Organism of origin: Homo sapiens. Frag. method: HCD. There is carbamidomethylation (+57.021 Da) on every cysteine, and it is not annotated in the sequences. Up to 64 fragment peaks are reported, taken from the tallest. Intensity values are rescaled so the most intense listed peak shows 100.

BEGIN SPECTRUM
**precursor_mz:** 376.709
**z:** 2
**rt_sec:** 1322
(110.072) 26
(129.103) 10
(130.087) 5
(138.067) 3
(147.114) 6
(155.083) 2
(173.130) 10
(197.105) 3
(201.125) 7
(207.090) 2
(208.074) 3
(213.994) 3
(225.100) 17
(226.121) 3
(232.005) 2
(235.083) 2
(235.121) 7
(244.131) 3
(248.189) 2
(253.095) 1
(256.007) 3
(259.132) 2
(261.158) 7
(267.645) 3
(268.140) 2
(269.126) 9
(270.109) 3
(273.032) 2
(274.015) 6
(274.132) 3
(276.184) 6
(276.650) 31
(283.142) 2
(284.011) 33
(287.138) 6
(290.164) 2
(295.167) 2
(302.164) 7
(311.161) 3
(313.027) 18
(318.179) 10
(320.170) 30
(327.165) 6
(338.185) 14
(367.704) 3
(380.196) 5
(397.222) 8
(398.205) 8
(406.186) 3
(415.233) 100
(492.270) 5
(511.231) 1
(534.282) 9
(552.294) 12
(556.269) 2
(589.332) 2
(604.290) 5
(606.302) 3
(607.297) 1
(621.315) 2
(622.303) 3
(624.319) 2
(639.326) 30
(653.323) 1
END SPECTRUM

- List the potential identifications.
  ISHPGNK, 99%

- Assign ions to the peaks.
  147.114: y1, 261.158: y2, 318.179: y3, 415.233: y4, 552.294: y5, 276.650: y5^2, 639.326: y6, 320.170: y6^2, 201.125: b2, 338.185: b3, 606.302: b6, 129.103: y1-H2O, 130.087: y1-NH3, 244.131: y2-NH3, 397.222: y4-H2O, 398.205: y4-NH3, 268.140: y5-NH3^2, 621.315: y6-H2O, 622.303: y6-NH3, 311.161: y6-H2O^2, 173.130: a2, 367.704: p-H2O^2, 155.083: int PG, 197.105: int SH-CO, 207.090: int SH-H2O, 225.100: int SH, 235.121: int HP, 269.126: int PGN, 406.186: int HPGN, 110.072: imm H

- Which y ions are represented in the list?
  y1, y2, y3, y4, y5 and y6.

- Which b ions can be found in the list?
  b2, b3 and b6.

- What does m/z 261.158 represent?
  m/z 261.158 is labelled y2, which refers to the last 2 residues (NK), charge 1+.

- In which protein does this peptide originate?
  Transducin-like enhancer protein 1 (TLE1, Q04724), residues 512 to 518 (other genes whose proteins hold it: 1).